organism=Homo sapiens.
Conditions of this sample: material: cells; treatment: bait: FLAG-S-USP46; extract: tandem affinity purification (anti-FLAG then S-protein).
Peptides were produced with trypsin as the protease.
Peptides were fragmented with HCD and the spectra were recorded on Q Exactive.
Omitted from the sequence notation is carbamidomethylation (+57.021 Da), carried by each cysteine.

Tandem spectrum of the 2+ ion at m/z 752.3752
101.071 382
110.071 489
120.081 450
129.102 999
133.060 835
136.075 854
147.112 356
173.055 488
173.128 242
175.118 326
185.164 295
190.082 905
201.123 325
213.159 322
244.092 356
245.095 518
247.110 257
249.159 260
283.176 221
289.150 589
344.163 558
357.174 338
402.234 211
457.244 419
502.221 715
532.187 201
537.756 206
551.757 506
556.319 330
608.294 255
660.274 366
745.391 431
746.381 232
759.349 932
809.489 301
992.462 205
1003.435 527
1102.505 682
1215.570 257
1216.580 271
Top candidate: VKDSDDVPM(+15.99)VLVGN - 0.99
Modified residues: oxidation on M9
Chemical formula: C63H106N16O24S
Theoretical neutral mass: 1502.7287 Da
Share of listed intensity explained: 56%
Backbone bonds with an ion: 7 of 13
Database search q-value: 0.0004
Specificity: one end was not made by the enzyme
Interpreted peaks:
133.060 → y1
173.055 → y2-NH3
185.164 → internal VL-CO
190.082 → y2
213.159 → internal VL
245.095 → internal PM(+15.99)
247.110 → internal M(+15.99)V
289.150 → y3
344.163 → internal VPM(+15.99)
402.234 → y4
457.244 → internal PM(+15.99)VL
502.221 → b9 2+
551.757 → b10 2+
608.294 → b11 2+
660.274 → b6
745.391 → y7
759.349 → b7
1003.435 → b9
1102.505 → b10